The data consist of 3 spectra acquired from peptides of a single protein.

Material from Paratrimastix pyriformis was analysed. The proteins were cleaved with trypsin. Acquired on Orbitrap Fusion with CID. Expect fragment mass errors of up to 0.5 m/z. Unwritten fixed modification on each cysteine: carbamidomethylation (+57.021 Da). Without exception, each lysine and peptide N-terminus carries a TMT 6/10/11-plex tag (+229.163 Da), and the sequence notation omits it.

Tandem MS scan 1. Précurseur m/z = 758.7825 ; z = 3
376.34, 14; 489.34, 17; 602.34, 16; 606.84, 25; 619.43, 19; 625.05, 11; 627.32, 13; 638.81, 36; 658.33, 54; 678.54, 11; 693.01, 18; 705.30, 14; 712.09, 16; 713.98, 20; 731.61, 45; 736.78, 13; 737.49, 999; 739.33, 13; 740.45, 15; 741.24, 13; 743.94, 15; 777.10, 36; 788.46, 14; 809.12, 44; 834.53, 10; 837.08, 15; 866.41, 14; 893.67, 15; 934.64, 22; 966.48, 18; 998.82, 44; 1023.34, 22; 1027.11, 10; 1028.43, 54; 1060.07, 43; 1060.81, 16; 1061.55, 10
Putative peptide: IAEDM[Oxidation]NKPLGEILK
Match probability: 99%
Identified fragments: {"731.61": "y4", "998.82": "y7", "809.12": "y10++", "658.33": "b4"}

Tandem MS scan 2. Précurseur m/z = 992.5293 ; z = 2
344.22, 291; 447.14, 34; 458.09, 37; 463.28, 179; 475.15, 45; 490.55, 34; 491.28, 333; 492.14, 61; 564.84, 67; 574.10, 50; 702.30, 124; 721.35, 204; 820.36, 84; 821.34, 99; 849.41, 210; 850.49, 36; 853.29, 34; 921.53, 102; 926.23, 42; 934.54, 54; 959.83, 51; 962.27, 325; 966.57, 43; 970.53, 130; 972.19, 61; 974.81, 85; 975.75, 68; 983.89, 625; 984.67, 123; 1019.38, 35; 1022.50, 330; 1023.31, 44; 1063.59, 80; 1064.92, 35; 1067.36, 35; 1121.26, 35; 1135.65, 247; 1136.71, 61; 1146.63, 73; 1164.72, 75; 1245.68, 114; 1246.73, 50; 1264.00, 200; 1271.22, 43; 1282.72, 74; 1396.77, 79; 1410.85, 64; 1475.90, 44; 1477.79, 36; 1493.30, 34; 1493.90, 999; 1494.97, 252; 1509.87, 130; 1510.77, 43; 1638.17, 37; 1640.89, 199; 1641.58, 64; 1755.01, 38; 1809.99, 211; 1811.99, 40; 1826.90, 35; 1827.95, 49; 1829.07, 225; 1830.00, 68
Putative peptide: NFPNFITTVFVQGDR
Match probability: 99%
Identified fragments: {"475.15": "y4", "721.35": "y6", "820.36": "y7", "921.53": "y8", "1022.50": "y9", "1135.65": "y10", "1282.72": "y11", "1396.77": "y12", "1493.90": "y13", "1640.89": "y14", "344.22": "b1", "491.28": "b2", "702.30": "b4", "849.41": "b5", "1063.59": "b7", "1164.72": "b8", "1410.85": "b10", "1509.87": "b11", "1809.99": "b14", "1475.90": "y13-H2O", "1146.63": "b8-H2O", "1245.68": "b9-H2O", "463.28": "a2", "934.54": "a6", "821.34": "y14++ or a5", "983.89": "parent-H2O++", "492.14": "b2 M+1", "850.49": "b5 M+1", "1023.31": "y9 M+1", "1494.97": "y13 M+1", "1510.77": "b11 M+1"}

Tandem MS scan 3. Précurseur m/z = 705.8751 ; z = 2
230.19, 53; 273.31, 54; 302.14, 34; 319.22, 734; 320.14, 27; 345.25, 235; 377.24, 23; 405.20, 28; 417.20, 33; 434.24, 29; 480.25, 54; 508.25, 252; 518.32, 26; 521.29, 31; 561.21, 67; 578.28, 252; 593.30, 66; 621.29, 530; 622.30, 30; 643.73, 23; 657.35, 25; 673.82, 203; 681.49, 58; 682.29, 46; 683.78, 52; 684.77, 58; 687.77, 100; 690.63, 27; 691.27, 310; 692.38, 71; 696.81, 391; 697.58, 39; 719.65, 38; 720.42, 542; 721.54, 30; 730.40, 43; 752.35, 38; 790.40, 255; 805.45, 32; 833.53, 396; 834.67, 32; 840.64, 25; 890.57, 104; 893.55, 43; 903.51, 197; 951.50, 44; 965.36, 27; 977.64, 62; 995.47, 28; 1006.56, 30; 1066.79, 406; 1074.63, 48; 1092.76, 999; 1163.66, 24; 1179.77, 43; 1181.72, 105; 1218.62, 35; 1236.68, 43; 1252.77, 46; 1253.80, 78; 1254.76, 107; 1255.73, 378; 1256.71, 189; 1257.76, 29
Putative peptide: DYLVIGSDSGR
Match probability: 99%
Identified fragments: {"319.22": "y3", "434.24": "y4", "521.29": "y5", "578.28": "y6", "691.27": "y7", "790.40": "y8", "903.51": "y9", "1066.79": "y10", "345.25": "b1", "508.25": "b2", "621.29": "b3", "720.42": "b4", "833.53": "b5", "890.57": "b6", "977.64": "b7", "1092.76": "b8", "1179.77": "b9", "1236.68": "b10", "302.14": "y3-NH3", "417.20": "y4-NH3", "561.21": "y6-NH3", "1074.63": "b8-H2O", "1218.62": "b10-H2O", "480.25": "a2", "593.30": "a3", "696.81": "parent-H2O++", "622.30": "b3 M+1", "721.54": "b4 M+1", "834.67": "b5 M+1"}

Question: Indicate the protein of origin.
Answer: Pre-mRNA-splicing factor RSE1 (PAPYR_6125, A0ABQ8UH97).

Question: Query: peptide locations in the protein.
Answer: DYLVIGSDSGR (78-88), NFPNFITTVFVQGDR (991-1005), IAEDMNKPLGEILK (1146-1159).

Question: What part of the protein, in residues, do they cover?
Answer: 40 of 1169 residues, which is 3%.